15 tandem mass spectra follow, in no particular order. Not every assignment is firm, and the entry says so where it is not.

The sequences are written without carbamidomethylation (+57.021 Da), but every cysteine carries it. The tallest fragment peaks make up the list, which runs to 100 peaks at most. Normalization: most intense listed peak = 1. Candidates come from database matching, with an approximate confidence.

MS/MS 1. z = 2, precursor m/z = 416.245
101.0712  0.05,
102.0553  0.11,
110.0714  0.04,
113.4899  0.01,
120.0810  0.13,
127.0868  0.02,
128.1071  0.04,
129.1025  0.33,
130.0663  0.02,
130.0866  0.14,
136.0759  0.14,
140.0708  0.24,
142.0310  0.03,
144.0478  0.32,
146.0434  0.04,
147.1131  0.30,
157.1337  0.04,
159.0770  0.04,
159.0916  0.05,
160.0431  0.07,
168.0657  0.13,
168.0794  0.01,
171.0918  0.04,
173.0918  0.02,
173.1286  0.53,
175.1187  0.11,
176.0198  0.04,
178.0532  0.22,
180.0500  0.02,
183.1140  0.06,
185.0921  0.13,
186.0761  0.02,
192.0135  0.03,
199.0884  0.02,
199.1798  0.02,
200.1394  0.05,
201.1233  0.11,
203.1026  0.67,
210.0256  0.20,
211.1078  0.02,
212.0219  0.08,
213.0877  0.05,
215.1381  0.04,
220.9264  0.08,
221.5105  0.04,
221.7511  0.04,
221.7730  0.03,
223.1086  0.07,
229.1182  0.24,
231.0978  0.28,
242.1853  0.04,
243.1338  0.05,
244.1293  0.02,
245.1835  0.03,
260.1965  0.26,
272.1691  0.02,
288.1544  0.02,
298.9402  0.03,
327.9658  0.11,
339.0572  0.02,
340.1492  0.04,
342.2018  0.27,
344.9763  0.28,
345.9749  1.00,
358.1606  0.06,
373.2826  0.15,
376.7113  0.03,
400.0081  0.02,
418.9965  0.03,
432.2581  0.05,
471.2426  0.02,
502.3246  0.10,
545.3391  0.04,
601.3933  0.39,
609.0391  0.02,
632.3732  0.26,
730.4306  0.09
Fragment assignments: Imm-E 102.0553; y1-H2O 129.1025; y1-NH3 130.0866; y1 147.1131; a2 203.1026; b2-H2O 213.0877; b2 231.0978; y2-H2O 242.1853; y2 260.1965; EVE-H2O internal 340.1492; VEL internal 342.2018; EVE internal 358.1606; y3 373.2826; EVEL internal 471.2426; y4 502.3246; y5 601.3933; y6 730.4306
Likeliest peptide: TEVELLK
Certainty: probable
Monoisotopic mass: 830.4749 Da
Backbone bonds with an ion: 6 of 6
Measured neutral mass: 830.475 Da

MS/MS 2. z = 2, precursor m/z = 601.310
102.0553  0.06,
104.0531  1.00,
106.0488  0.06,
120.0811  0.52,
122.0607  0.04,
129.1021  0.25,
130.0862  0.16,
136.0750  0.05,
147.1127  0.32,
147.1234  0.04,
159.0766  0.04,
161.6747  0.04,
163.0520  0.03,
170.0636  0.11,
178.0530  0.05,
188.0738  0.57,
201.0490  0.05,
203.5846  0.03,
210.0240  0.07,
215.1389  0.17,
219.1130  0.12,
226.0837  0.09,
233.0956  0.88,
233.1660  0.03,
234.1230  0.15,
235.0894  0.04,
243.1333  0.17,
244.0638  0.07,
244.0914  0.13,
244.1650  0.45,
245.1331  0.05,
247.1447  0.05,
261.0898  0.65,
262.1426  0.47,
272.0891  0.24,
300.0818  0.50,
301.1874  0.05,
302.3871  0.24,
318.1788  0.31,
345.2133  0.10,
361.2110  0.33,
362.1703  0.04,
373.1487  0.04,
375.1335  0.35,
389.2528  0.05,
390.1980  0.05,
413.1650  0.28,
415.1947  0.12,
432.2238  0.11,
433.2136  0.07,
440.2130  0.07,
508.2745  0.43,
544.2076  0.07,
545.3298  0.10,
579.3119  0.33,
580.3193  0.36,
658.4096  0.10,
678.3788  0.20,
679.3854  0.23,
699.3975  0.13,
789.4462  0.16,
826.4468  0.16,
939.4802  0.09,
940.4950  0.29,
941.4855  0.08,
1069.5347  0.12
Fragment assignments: none made
Likeliest peptide: unassigned
Measured neutral mass: 1200.605 Da

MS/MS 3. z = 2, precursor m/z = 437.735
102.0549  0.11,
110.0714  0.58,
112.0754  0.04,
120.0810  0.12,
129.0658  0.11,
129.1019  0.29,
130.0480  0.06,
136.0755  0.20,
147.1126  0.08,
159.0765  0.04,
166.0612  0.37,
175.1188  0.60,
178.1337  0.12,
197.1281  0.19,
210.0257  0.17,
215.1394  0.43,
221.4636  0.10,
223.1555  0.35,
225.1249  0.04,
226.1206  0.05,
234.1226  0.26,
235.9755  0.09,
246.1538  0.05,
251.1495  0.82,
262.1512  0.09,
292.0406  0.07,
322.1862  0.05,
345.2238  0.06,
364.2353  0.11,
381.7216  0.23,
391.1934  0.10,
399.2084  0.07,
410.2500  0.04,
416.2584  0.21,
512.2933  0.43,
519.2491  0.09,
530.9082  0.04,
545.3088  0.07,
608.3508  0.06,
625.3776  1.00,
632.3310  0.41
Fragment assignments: a1 102.0549; y1 175.1188; a2 215.1394; b2-H2O 225.1249; y2 246.1538; y3 345.2238; y4 416.2584; y5 545.3088; y6 632.3310
Likeliest peptide: EISEAVAR
Certainty: probable
Monoisotopic mass: 873.4556 Da
Backbone bonds with an ion: 6 of 7
Measured neutral mass: 873.455 Da

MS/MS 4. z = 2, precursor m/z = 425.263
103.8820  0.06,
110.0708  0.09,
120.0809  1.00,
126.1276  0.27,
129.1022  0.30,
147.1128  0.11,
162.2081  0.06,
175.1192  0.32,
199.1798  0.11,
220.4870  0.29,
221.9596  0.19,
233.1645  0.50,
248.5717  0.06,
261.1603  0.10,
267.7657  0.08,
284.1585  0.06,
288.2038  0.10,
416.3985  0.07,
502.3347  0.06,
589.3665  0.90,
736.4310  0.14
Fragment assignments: Imm-F 120.0809; y1 175.1192; a2 233.1645; b2 261.1603; y2 288.2038; y4 502.3347; y5 589.3665; y6 736.4310
Likeliest peptide: LFSTLIR
Certainty: probable
Monoisotopic mass: 848.5120 Da
Backbone bonds with an ion: 5 of 6
Measured neutral mass: 848.511 Da

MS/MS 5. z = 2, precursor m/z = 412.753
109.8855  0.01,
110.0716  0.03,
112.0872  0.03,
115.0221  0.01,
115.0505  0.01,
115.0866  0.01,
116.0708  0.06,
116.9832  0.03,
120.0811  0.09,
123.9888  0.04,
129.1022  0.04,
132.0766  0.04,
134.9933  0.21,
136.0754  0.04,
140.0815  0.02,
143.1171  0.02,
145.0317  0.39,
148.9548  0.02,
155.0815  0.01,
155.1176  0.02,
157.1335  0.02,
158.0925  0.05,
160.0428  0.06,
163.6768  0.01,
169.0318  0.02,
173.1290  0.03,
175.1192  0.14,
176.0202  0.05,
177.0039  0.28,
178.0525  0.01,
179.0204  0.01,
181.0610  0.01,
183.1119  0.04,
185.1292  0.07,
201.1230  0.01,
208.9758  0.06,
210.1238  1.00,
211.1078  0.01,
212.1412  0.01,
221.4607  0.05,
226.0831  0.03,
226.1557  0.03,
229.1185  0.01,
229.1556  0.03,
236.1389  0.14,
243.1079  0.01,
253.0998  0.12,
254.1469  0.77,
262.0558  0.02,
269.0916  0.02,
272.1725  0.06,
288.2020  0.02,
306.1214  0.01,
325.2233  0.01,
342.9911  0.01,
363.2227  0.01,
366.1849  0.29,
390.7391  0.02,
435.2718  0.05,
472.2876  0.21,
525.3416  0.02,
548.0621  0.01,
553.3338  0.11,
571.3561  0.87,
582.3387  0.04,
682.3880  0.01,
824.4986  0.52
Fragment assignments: none made
Likeliest peptide: unidentified
Measured neutral mass: 823.491 Da

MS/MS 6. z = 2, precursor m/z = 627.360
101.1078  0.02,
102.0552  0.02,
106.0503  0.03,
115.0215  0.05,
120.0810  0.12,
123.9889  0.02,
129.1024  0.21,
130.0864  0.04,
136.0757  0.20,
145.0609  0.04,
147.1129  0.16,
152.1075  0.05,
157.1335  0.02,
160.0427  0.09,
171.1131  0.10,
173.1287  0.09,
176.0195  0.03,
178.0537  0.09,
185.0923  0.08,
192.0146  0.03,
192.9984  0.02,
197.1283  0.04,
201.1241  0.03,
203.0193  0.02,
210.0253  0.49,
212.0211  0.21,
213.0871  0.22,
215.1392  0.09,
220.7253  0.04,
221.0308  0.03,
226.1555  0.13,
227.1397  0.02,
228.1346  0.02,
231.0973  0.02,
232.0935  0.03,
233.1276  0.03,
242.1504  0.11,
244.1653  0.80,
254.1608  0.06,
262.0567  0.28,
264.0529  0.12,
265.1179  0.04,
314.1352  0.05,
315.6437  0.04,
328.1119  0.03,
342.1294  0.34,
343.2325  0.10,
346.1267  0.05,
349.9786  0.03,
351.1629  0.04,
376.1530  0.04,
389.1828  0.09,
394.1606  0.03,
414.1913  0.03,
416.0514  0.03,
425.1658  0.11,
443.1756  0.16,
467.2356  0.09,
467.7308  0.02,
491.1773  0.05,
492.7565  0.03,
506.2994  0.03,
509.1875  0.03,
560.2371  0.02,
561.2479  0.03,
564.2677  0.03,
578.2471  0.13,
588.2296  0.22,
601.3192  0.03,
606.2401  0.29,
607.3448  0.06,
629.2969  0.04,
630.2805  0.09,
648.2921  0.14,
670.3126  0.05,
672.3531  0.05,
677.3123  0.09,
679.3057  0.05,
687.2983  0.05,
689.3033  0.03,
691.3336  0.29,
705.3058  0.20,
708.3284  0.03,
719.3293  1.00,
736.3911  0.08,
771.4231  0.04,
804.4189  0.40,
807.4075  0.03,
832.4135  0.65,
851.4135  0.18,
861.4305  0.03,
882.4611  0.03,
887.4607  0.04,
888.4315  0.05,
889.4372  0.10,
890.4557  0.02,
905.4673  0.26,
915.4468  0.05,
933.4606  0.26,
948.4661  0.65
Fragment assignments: Imm-K 101.1078; Imm-E 102.0552; y1-H2O 129.1024; y1-NH3 130.0864; y1 147.1129; b2 171.1131; b3 242.1504; y5 601.3192; y6 672.3531; y7 771.4231; y8-NH3 882.4611
Likeliest peptide: LGALQVAPDELK
Certainty: uncertain
Measured neutral mass: 1252.705 Da

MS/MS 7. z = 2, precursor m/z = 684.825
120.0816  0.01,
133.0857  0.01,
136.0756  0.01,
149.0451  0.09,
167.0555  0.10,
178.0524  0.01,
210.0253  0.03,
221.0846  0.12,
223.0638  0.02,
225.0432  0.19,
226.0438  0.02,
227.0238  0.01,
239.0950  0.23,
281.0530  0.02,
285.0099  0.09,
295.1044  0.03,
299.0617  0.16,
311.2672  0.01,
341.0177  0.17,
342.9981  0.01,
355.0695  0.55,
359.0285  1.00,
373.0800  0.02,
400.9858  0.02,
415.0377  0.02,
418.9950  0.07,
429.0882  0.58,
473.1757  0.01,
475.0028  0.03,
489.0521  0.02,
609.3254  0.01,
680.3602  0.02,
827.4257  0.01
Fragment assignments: none made
Likeliest peptide: no confident match
Measured neutral mass: 1367.635 Da

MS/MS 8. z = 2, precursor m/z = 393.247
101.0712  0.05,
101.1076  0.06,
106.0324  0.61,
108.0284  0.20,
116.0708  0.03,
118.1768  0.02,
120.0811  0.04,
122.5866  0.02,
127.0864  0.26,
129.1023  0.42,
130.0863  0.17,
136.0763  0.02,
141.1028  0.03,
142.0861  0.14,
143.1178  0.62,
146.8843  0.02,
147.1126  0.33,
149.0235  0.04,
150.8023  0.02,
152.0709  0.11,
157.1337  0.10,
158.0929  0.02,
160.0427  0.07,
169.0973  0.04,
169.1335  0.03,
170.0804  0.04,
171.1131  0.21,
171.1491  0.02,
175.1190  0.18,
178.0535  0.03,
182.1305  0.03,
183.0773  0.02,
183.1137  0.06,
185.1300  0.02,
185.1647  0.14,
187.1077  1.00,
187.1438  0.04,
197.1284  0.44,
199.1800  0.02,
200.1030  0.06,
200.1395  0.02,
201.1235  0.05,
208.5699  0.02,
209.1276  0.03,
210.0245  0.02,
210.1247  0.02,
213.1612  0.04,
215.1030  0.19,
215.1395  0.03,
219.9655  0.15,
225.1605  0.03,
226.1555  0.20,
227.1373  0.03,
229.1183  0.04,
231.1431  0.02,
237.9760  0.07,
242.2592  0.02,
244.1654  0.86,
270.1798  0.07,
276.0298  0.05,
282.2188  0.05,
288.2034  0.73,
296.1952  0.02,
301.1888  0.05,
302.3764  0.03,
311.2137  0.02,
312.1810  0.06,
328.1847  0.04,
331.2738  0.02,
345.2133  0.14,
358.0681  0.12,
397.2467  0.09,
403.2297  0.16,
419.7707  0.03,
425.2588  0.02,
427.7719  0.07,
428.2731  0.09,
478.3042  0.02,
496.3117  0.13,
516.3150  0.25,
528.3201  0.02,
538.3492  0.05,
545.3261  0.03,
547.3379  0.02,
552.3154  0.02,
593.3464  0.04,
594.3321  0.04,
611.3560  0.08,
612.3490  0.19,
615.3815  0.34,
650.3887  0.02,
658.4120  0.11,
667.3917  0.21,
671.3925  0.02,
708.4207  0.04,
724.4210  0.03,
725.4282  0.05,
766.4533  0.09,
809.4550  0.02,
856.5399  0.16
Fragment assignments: a2 143.1178; y1-NH3 158.0929; b2 171.1131; y1 175.1190; b3 270.1798; y2 288.2034; VLD internal 328.1847; y3 403.2297; y4 516.3150; y5 615.3815
Likeliest peptide: GLVLDLR
Certainty: outside chance
Competing matches: GIVLDLR - outside chance
I/L variants: identical fragment masses.
Measured neutral mass: 784.479 Da

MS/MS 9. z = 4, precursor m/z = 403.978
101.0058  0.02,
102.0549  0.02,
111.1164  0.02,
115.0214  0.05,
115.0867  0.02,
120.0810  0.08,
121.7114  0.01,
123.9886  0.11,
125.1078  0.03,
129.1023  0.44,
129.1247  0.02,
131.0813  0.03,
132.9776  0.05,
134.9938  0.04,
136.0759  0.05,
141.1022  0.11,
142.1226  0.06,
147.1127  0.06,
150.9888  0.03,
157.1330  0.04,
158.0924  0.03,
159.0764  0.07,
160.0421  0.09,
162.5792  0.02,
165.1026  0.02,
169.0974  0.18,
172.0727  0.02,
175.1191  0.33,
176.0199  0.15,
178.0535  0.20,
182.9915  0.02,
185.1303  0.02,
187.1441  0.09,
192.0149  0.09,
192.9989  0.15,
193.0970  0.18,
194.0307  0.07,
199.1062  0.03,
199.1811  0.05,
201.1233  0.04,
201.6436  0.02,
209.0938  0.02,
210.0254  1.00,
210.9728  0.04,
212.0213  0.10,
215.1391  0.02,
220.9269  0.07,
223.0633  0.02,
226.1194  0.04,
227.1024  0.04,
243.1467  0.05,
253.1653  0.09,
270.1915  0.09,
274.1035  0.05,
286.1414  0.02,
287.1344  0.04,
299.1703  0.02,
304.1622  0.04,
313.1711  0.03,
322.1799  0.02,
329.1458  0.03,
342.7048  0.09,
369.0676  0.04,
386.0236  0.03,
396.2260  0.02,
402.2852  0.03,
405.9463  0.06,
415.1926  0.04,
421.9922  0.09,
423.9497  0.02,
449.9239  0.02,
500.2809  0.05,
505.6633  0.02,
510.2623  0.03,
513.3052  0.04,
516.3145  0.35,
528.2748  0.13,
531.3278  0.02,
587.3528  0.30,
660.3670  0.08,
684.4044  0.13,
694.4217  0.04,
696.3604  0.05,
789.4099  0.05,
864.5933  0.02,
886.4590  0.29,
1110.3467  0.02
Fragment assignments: Imm-E 102.0549; y1-NH3 158.0924; y1 175.1191; a2 187.1441; y3^2+ 201.6436; b2 215.1391; y5-NH3^2+ 322.1799; y3 402.2852; b5 500.2809; y4-H2O 513.3052; y4 531.3278; y5 660.3670; y6 789.4099; y7 886.4590
Likeliest peptide: LTGDLKVPEEEVKR
Certainty: secure
Monoisotopic mass: 1611.8832 Da
Backbone bonds with an ion: 8 of 13
Measured neutral mass: 1611.883 Da

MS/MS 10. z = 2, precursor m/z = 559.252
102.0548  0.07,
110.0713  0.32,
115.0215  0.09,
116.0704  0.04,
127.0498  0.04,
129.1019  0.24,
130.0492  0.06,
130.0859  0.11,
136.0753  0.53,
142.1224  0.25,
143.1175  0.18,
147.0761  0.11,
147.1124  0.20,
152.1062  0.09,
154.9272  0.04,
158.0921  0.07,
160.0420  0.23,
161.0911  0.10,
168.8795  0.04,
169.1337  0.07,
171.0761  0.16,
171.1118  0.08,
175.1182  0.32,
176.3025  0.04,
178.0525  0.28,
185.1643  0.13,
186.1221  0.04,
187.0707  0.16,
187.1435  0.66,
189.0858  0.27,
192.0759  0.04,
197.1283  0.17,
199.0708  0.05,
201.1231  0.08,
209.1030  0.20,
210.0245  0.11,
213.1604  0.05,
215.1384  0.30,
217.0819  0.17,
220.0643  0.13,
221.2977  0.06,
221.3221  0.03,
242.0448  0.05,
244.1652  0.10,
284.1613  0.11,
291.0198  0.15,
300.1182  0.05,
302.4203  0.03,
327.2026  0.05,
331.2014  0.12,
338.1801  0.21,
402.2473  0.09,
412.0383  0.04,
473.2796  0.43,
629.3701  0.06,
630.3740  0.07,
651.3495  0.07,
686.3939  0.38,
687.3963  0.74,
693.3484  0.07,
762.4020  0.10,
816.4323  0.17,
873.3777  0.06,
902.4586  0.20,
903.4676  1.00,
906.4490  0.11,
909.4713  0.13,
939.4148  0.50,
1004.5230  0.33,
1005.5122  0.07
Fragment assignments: none made
Likeliest peptide: no reliable match
Measured neutral mass: 1116.489 Da

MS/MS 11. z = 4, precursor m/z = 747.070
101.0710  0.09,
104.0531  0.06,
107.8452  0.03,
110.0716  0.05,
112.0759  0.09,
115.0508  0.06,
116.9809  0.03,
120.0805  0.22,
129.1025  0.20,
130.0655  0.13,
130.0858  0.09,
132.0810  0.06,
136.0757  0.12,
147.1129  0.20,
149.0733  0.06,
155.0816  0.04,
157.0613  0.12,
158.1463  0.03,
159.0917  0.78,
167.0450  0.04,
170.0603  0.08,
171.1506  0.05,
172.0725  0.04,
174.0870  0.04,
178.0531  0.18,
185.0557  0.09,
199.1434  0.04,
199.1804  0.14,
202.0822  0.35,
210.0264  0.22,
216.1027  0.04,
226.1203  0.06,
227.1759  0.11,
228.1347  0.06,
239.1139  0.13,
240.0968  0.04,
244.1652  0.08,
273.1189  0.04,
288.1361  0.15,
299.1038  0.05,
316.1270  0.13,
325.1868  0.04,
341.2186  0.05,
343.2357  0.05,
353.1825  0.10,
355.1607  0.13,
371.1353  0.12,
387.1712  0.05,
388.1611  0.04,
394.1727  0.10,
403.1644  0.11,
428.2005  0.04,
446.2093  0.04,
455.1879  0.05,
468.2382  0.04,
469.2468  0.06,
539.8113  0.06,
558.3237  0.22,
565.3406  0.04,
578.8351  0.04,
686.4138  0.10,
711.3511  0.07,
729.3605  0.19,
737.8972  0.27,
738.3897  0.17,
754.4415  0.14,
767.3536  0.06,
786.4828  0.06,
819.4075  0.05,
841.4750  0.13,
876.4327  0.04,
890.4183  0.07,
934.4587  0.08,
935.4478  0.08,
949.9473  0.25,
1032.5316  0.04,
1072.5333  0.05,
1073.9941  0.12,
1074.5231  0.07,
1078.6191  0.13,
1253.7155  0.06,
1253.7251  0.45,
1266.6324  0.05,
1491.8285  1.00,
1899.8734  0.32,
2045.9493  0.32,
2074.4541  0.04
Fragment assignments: none made
Likeliest peptide: no reliable match
Measured neutral mass: 2984.251 Da

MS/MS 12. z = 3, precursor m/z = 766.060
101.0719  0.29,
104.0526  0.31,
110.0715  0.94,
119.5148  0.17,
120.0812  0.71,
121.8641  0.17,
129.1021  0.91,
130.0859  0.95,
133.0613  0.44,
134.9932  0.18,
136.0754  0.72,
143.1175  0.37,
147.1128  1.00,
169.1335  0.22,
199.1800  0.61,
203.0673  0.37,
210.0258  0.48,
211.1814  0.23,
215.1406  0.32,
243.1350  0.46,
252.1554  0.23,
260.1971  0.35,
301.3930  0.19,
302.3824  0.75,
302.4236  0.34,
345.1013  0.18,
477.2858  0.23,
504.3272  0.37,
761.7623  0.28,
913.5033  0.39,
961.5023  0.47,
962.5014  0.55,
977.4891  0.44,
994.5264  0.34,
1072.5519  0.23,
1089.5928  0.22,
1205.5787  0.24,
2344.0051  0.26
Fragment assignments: none made
Likeliest peptide: no confident match
Measured neutral mass: 2295.158 Da

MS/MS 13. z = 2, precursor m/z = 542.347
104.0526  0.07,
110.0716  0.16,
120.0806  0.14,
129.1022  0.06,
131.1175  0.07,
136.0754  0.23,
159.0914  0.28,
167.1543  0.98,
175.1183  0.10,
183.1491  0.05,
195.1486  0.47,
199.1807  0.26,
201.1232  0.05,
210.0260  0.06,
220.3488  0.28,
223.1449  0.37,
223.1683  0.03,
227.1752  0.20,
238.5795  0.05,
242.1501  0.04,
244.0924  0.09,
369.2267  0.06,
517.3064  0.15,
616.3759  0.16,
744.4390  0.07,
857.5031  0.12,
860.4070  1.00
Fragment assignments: y1 175.1183; a2 199.1807; b2 227.1752; y5 517.3064; y6 616.3759; y7 744.4390
Likeliest peptide: LLLQVTAAVR
Certainty: probable
Monoisotopic mass: 1082.6812 Da
Backbone bonds with an ion: 5 of 9
Measured neutral mass: 1082.679 Da

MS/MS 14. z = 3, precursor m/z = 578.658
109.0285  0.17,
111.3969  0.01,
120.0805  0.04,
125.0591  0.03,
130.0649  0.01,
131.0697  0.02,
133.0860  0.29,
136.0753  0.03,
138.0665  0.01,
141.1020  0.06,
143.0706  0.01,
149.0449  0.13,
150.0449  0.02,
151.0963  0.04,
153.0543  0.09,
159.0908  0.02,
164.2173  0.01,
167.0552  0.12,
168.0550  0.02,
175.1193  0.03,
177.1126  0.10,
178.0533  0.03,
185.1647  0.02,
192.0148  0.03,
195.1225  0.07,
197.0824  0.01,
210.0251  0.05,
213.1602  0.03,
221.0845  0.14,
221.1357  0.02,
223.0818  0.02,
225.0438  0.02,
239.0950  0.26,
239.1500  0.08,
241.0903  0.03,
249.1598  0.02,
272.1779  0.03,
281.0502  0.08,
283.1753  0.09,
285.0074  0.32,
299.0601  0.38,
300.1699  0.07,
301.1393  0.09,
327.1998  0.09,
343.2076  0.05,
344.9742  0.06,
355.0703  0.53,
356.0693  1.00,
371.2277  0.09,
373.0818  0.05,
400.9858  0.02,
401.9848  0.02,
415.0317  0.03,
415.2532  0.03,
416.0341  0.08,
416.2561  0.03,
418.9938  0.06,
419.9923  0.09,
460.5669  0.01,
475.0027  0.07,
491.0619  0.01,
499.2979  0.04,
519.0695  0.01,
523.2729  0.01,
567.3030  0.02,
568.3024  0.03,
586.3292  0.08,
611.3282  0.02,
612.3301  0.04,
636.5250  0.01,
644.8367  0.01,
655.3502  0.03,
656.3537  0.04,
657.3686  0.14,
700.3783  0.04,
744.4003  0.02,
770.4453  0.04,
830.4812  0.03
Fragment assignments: none made
Likeliest peptide: none found
Measured neutral mass: 1732.952 Da

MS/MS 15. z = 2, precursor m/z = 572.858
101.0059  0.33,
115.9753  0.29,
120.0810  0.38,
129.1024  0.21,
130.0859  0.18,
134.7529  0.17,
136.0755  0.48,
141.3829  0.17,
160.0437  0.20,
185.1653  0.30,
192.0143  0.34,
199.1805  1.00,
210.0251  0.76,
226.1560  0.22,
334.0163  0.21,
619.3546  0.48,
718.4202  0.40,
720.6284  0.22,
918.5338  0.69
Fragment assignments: Imm-F 120.0810; a2 199.1805; y5 619.3546; y6 718.4202; y8 918.5338
Likeliest peptide: LLSLVVTPFR
Certainty: favoured
Measured neutral mass: 1143.701 Da

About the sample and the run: Cleaved with trypsin. MS instrument: Orbitrap Fusion. Processing: isotope clusters collapsed and converted to charge 1; other peaks left as measured.